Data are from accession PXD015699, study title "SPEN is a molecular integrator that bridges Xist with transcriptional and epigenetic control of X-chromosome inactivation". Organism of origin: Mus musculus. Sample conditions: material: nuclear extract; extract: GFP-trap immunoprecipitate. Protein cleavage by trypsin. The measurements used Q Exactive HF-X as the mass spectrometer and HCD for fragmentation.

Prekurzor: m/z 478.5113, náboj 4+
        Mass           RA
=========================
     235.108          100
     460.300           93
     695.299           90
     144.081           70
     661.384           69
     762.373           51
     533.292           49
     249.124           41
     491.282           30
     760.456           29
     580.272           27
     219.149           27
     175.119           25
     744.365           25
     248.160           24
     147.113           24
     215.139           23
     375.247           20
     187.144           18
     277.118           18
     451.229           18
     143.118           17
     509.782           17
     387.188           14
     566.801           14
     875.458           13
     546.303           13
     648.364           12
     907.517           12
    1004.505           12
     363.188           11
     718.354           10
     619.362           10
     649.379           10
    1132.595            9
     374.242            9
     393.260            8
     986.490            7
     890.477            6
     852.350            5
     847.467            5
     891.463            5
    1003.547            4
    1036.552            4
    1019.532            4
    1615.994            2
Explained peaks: no ion series assigned
Candidate peptides: none found
Measured neutral mass: 1910.016 Da